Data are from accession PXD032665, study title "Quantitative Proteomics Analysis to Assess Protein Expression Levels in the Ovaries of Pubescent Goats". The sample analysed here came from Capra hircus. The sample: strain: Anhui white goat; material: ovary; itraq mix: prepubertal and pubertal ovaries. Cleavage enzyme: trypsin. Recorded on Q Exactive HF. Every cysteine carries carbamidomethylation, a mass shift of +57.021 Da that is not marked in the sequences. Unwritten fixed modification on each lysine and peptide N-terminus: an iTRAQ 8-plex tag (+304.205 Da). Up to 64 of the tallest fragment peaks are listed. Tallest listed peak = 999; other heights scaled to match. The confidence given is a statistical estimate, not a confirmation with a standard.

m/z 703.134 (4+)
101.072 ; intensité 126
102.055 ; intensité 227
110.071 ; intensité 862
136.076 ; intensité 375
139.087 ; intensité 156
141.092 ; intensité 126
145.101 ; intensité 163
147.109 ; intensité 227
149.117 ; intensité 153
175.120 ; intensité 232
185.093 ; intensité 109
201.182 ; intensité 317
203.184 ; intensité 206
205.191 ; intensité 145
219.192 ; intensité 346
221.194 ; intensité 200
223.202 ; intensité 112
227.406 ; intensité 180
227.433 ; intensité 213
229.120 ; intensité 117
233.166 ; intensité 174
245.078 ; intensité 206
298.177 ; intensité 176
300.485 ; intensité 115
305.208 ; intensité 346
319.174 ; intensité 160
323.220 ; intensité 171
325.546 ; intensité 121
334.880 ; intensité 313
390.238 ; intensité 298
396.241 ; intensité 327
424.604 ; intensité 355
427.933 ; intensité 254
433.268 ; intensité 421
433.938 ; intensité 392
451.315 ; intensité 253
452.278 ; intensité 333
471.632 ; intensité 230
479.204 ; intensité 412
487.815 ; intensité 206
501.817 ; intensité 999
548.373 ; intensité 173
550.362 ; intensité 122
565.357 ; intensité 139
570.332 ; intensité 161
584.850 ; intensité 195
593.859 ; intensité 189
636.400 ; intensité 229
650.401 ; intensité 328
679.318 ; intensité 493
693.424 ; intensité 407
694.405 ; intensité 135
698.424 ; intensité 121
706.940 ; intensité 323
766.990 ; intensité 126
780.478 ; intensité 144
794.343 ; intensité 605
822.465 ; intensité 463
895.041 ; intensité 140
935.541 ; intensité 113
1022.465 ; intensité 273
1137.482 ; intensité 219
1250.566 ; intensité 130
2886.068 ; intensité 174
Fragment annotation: b3^2 at 501.817, H immonium at 110.071, y7 at 794.343, y6 at 679.318, b1 at 433.268, y4 at 479.204, b6^3 at 433.938, b6^2 at 650.401, b5^3 at 396.241, b7^2 at 706.940, b3^3 at 334.880, y9 at 1022.465, y1 at 175.120, b7^3 at 471.632, E immonium at 102.055, y10 at 1137.482, internal-DE at 245.078, b5-H2O^2 at 584.850, b5^2 at 593.859, internal-PSI at 298.177, b2 at 570.332, y3 at 319.174, b8^2 at 780.478, y11 at 1250.566, Q immonium at 101.072, b7-NH3^2 at 698.424, internal-ID at 229.120, internal-PS at 185.093
Shortlist: {"QHKPSIIFIDEVDSLCGSR": 0.99}
Mods: only the fixed ones; Formula: C109[13C]14H201N33[15N]2O37S; Theoretical neutral mass: 2808.5054 Da; Intensity explained: 52%; Neutral mass: 2808.507 Da; Order taken from the database: P4-S5, E11-V12, S14-L15, G17-S18